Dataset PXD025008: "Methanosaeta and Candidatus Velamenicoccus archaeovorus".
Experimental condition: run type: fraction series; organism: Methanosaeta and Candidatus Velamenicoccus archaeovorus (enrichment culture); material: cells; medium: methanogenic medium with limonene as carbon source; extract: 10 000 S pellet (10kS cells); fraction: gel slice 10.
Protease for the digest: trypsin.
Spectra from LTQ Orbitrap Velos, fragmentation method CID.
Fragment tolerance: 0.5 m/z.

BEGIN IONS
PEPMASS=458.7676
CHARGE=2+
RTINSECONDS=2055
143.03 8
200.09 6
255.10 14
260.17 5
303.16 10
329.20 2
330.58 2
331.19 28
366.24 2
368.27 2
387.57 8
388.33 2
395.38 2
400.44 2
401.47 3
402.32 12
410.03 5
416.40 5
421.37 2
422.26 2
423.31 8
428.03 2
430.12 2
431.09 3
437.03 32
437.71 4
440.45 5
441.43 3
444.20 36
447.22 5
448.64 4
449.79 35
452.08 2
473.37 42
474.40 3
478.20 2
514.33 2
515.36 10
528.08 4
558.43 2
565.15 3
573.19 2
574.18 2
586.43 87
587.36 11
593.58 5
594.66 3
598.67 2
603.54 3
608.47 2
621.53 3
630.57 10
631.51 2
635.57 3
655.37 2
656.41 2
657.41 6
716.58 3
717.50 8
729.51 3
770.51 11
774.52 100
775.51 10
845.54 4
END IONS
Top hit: AAGMIAAALK (99%)
Error: -0.6 ppm | Precursor neutral mass: 915.521 Da
Labelled peaks: 200.09 [b3], 260.17 [y2], 303.16 [a4], 331.19 [b4 or y3], 402.32 [y4], 423.31 [y9^2], 444.20 [b5], 449.79 [prec-H2O^2], 473.37 [y5], 474.40 [y5 iso1], 515.36 [b6], 586.43 [y6], 587.36 [y6 iso1], 657.41 [b8], 717.50 [y7], 770.51 [b9], 774.52 [y8], 775.51 [y8 iso1], 845.54 [y9]